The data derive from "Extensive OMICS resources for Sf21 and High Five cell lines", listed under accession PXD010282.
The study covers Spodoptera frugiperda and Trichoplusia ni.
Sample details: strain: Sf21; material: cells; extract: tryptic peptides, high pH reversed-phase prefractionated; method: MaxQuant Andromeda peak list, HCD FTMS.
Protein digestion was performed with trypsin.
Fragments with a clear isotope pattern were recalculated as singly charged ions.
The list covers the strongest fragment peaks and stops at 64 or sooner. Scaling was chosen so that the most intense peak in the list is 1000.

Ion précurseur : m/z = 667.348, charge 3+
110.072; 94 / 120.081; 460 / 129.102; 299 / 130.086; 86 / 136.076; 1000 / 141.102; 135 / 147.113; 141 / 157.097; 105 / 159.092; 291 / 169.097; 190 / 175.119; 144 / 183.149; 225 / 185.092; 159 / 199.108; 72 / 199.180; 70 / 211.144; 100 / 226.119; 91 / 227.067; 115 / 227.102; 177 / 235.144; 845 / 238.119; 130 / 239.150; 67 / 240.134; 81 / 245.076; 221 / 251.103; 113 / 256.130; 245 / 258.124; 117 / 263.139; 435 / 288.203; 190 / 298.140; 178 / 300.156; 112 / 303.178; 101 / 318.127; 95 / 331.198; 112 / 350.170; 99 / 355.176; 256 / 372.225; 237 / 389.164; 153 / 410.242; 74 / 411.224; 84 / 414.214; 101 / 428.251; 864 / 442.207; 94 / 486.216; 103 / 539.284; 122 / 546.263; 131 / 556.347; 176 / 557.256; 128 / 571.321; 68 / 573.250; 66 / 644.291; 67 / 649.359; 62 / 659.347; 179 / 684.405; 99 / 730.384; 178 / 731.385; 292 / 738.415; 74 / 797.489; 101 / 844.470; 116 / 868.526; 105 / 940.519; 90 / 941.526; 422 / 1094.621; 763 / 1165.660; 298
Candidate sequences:
- VYSPAWMAPEALQKPPSK	99%
Mods: none; Molecular formula: C93H142N22O25S; Backbone bonds with an ion: 11 of 17; Source protein: Integrin-linked protein kinase (LOC118272713, A0A2H1V9X2); Taxon: Spodoptera frugiperda; Observed mass: 1999.022 Da
Interpreted peaks: {"147.113": "y1", "331.198": "y3", "428.251": "y4", "556.347": "y5", "684.405": "y6", "797.489": "y7", "868.526": "y8", "1094.621": "y10", "1165.660": "y11", "263.139": "b2", "350.170": "b3", "129.102": "y1-18", "130.086": "y1-17", "157.097": "y3-18^2+", "410.242": "y4-18", "411.224": "y4-17", "235.144": "a2", "141.102": "internal PA-28", "169.097": "internal PA", "185.092": "internal SP", "199.108": "internal PE-28", "227.102": "internal PE", "238.119": "internal SPA-18", "251.103": "internal YS", "256.130": "internal SPA", "258.124": "internal AW", "298.140": "internal APE", "318.127": "internal WM", "355.176": "internal PAW", "389.164": "internal AWM", "442.207": "internal SPAW", "486.216": "internal PAWM", "539.284": "internal PEALQ", "557.256": "internal PAWMA", "136.076": "imm. Y", "159.092": "imm. W"}